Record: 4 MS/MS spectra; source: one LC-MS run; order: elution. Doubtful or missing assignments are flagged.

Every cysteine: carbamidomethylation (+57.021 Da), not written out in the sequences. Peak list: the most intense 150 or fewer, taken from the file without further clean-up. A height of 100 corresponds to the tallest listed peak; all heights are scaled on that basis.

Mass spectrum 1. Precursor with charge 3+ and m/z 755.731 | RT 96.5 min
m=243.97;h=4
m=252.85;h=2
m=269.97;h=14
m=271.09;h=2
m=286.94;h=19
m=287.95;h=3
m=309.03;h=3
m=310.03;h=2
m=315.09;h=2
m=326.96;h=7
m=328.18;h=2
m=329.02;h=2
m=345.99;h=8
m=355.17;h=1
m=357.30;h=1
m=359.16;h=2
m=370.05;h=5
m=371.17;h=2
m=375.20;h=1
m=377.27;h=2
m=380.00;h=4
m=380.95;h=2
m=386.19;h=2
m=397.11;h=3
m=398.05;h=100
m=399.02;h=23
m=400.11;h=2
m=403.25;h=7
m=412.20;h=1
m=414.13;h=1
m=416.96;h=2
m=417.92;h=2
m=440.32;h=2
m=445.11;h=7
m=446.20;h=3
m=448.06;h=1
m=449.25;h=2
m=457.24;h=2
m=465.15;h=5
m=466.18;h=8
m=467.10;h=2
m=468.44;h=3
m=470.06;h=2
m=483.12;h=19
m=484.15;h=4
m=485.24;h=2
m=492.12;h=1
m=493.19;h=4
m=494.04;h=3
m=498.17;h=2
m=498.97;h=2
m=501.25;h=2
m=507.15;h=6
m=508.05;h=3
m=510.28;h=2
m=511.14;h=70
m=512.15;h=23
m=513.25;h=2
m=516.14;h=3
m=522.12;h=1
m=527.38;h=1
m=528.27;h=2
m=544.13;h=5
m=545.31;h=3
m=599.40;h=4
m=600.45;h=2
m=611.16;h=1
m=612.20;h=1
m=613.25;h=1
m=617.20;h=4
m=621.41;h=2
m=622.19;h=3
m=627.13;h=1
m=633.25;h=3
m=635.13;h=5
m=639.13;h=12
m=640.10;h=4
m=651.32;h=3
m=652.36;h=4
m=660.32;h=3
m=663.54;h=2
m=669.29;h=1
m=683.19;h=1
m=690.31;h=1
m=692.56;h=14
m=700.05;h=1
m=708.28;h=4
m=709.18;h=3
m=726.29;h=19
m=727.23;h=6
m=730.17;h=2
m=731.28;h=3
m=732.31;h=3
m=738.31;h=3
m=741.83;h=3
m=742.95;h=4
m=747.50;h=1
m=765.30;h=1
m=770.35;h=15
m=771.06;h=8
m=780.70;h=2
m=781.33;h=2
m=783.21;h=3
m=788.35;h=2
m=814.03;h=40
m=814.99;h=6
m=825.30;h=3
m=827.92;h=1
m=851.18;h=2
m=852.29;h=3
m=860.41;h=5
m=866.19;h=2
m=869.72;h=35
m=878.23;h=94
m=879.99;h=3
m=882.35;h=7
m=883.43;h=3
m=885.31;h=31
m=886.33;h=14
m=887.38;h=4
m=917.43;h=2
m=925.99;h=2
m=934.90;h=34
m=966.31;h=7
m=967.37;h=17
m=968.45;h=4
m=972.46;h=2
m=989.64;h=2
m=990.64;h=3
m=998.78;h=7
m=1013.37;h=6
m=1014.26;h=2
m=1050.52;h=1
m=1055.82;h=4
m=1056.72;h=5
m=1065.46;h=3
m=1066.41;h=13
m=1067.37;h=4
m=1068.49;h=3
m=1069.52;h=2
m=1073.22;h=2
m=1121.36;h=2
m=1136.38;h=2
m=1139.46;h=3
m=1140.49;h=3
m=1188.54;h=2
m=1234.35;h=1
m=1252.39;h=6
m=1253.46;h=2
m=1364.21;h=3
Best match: [Delta:H(2)C(2)]-AGDQIQSGVDAAIKPGNTLPMR
How sure: 0.90
PTMs: an acetaldehyde adduct on the N-terminus; Bonds covered: 13 of 21; Residues whose order the peaks leave open: A1-D3, D10-A12, P15-G16, L19-R22
Interpreted peaks:
516.14,y4
617.20,y5
731.28,y6
885.31,y8
1013.37,y9
692.56,y13(2+)
741.83,y14(2+)
770.35,y15(2+)
814.03,y16(2+)
878.23,y17(2+)
934.90,y18(2+)
269.97,b3
398.05,b4
511.14,b5
639.13,b6
726.29,b7
783.21,b8
882.35,b9
1139.46,b12
493.19,b5-18
622.19,b6-17
708.28,b7-18
483.12,a5
399.02,b4 isotope
512.15,b5 isotope
640.10,b6 isotope
727.23,b7 isotope
883.43,b9 isotope
886.33,y8 isotope
1014.26,y9 isotope
1140.49,b12 isotope

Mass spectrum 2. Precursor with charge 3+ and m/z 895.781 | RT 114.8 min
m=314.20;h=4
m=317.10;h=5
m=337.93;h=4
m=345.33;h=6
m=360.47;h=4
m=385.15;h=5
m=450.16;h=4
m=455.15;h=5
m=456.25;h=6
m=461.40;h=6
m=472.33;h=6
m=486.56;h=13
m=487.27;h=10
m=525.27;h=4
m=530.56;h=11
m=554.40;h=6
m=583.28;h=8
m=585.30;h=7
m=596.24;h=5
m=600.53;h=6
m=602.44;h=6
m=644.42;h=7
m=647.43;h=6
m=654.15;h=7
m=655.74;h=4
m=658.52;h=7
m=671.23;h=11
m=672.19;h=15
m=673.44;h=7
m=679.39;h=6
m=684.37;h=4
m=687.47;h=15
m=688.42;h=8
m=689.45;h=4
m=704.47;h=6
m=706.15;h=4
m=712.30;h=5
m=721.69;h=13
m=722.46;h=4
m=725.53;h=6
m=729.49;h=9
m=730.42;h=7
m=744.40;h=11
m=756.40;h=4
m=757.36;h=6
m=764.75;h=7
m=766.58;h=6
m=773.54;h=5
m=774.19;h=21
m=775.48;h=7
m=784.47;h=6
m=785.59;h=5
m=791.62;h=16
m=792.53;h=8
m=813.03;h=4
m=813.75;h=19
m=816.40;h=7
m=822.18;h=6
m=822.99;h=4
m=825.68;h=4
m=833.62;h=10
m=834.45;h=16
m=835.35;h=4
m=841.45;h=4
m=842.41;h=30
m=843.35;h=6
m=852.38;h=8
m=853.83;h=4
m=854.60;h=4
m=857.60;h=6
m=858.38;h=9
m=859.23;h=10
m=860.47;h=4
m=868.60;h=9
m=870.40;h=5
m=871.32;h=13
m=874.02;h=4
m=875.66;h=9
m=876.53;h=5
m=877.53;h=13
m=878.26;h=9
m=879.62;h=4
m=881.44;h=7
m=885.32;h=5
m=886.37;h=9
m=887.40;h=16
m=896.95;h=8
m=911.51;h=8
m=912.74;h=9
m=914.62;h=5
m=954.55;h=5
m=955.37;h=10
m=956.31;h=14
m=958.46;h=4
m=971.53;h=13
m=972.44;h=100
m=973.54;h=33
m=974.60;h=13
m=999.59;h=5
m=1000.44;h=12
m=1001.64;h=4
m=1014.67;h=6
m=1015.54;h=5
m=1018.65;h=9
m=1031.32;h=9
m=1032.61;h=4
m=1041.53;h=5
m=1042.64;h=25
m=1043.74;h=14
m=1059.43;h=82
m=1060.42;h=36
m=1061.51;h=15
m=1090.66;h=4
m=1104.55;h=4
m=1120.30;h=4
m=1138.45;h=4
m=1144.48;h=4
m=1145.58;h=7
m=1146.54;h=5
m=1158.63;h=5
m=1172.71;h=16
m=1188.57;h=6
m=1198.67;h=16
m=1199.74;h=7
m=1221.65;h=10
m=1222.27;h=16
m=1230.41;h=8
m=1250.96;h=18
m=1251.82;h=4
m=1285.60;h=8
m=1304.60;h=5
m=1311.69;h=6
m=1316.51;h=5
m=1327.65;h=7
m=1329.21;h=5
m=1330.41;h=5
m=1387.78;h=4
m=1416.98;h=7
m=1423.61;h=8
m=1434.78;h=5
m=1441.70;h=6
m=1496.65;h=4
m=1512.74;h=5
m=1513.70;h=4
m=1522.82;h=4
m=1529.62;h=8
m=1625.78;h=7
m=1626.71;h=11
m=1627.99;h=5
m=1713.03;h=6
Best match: AIPQDFGIEAGVEGQLSPTSSQNNPK via the M+1 peak
How sure: 0.75
Competing matches: AIPQDFGIEAGVEGQ[Deamidated]LSPTSSQNNPK (confidence 0.10)
Deamidation and a 13C precursor both add about 1 Da.
Interpreted peaks (first sequence):
472.33,y4
687.47,y6
774.19,y7
875.66,y8
972.44,y9
1059.43,y10
530.56,y10(2+)
1172.71,y11
679.39,y13(2+)
1250.96,y24(2+)
525.27,b5
672.19,b6
729.49,b7
842.41,b8
971.53,b9
1042.64,b10
1198.67,b12
1327.65,b13
1512.74,b15
1625.78,b16
956.31,b19(2+)
583.28,y5-17
858.38,y8-17
955.37,y9-17
1041.53,y10-18
688.42,y6 isotope
843.35,b8 isotope
876.53,y8 isotope
973.54,y9 isotope
1043.74,b10 isotope
1060.42,y10 isotope
1199.74,b12 isotope
1513.70,b15 isotope

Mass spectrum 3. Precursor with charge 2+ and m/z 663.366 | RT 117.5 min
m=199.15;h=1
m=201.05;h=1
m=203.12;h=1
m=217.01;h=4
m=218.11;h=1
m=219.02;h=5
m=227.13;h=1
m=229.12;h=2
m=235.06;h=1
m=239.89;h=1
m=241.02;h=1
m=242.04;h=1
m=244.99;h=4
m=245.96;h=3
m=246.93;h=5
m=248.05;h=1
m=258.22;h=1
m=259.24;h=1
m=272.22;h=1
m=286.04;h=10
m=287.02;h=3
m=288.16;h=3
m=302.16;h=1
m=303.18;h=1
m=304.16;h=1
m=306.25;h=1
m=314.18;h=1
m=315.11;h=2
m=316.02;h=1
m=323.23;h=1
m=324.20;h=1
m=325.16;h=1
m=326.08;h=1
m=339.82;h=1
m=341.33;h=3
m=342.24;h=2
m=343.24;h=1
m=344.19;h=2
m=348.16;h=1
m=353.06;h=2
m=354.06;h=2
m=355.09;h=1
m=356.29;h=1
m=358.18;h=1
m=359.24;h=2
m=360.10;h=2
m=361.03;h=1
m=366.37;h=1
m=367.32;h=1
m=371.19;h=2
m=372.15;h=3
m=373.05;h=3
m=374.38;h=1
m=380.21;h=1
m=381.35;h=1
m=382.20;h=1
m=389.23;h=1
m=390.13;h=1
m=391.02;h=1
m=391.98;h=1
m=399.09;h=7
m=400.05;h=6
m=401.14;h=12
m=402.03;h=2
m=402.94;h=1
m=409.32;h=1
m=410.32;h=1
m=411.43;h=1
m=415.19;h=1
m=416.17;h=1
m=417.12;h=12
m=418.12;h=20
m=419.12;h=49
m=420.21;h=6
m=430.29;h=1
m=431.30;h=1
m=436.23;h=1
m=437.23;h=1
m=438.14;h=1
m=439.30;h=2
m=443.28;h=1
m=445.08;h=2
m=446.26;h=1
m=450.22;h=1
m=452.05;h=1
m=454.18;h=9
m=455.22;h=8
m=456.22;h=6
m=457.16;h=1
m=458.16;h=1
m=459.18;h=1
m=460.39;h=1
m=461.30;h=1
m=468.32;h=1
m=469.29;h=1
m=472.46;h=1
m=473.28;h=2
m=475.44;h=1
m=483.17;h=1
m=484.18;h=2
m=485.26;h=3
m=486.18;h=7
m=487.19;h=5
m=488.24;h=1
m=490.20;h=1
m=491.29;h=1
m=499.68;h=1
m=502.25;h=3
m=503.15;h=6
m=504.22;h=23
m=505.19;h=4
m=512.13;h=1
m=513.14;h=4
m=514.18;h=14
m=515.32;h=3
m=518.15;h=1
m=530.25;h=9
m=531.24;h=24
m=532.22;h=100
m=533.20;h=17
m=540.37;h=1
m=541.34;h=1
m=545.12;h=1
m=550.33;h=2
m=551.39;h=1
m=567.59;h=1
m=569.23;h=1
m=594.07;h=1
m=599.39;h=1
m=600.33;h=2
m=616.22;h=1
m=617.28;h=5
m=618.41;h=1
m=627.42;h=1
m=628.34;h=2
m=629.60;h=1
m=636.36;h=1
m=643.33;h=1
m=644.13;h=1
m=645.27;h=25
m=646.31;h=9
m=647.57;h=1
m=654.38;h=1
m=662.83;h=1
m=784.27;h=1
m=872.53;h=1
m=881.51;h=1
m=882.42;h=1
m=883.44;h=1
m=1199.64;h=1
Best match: REMLPLVSSHR via the M+1 peak
How sure: 0.45
Interpreted peaks:
486.18,y4
286.04,b2
417.12,b3
530.25,b4
513.14,b4-17
502.25,a4

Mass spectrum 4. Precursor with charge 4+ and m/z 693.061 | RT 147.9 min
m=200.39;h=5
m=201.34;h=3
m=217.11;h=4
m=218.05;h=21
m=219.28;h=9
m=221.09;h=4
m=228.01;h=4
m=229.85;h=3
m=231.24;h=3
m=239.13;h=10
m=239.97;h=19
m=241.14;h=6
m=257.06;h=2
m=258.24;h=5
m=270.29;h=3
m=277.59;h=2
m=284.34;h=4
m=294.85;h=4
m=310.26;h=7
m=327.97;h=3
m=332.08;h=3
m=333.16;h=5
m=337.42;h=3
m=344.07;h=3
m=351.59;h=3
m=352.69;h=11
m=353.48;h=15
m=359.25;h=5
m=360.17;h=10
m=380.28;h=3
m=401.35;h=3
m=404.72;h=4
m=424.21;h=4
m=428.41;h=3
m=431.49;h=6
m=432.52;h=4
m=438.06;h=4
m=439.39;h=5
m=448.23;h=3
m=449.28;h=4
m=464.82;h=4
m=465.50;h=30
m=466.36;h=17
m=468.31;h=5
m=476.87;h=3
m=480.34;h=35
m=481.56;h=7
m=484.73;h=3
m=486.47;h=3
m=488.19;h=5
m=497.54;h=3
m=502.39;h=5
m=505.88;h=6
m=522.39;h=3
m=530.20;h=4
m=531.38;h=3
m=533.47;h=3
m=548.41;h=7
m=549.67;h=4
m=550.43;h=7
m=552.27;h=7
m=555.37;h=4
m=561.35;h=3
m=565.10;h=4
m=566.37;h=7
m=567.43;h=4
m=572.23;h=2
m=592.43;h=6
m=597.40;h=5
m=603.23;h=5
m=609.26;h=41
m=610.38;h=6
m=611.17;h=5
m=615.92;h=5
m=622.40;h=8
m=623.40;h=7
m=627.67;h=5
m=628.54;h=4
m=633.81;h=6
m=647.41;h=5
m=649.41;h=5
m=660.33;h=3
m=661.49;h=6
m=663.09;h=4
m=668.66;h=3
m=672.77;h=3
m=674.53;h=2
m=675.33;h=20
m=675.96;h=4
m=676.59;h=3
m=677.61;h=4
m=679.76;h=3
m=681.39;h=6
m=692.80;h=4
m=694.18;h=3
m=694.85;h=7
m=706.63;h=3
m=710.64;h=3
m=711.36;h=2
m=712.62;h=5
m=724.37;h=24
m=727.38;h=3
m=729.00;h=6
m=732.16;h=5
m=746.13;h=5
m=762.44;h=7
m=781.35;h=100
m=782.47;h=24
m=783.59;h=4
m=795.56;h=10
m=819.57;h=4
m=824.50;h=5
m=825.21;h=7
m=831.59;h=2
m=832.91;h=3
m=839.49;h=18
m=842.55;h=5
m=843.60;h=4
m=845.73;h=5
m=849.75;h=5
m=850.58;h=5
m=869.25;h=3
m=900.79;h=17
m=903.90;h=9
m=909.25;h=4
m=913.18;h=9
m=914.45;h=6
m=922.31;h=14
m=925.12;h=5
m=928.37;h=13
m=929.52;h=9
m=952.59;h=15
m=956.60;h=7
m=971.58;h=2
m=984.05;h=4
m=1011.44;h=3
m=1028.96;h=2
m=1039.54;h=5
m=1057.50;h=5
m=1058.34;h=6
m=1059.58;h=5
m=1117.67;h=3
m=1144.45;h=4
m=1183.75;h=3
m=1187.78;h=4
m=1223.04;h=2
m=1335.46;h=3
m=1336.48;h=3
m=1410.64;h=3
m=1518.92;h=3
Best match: QQILTEEQYLDALEEFGDEFDAK plus a calcium ion in place of two protons (+37.947 Da), site not determined
How sure: 0.90
Interpreted peaks:
218.05,y2
333.16,y3
480.34,y4
609.26,y5
724.37,y6
781.35,y7
928.37,y8
900.79,y15(2+)
1028.96,y17(2+)
257.06,b2
239.13,b2-18
566.37,b5-18
610.38,y5 isotope
782.47,y7 isotope
929.52,y8 isotope

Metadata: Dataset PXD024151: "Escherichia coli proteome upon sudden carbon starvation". The origin of the sample is Escherichia coli. Recorded for this sample: material: cells. The sample was digested using trypsin. Fragmentation was carried out by CID, with LTQ Orbitrap Elite as the instrument. Low-resolution MS/MS; allow 0.5 m/z on fragment masses.